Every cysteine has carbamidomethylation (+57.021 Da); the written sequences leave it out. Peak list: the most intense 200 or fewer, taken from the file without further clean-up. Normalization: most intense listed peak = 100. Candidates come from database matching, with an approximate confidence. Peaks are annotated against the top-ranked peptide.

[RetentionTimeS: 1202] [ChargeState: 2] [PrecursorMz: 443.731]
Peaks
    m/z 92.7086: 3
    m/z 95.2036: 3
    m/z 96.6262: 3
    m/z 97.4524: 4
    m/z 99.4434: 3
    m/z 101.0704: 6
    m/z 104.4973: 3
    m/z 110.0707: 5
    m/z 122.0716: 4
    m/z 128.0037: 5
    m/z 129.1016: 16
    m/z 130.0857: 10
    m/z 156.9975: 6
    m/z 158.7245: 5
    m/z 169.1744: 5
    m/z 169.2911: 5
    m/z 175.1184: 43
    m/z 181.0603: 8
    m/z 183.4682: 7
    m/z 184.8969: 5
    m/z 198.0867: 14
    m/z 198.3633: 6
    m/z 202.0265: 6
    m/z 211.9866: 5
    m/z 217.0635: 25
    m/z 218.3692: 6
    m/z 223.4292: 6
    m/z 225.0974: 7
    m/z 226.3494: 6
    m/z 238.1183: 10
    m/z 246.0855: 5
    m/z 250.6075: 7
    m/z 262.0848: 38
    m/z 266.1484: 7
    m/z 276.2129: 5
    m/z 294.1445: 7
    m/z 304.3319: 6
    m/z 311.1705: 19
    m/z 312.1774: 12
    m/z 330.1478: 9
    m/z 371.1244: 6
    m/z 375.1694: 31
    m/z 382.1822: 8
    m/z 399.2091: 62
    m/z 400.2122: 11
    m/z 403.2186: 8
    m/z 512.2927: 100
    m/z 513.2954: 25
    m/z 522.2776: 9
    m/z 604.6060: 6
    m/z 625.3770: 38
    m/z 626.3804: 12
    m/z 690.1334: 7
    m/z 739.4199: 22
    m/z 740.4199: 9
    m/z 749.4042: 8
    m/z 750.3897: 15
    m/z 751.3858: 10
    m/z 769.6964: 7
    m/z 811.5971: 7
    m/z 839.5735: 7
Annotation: y1 = 175.1184, y3 = 399.2091, y4 = 512.2927, y5 = 625.3770, y6 = 739.4199, b2 = 262.0848, b3 = 375.1694, y3-NH3 = 382.1822, b2-CH4SO = 198.0867, b3-CH4SO = 311.1705, internal SH = 225.0974, immonium H = 110.0707, y3 isotope = 400.2122, y4 isotope = 513.2954, y5 isotope = 626.3804, y6 isotope = 740.4199
Putative IDs: {"M(+15.99)NIISHR": "confident"}
Mods: oxidation on M1
Elemental formula: C36H63N13O11S
Theoretical neutral mass: 885.4491 Da
From protein: Phosphodiesterase (Fjoh_0351, A5FN29)
Protein positions: 1-7
Neutral mass: 885.447 Da
Stretches of unproven order: S5-H6

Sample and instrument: In terms of species, the sample is from Flavobacterium johnsoniae UW101. The proteins underwent trypsin digestion. The data come from Orbitrap Fusion Lumos.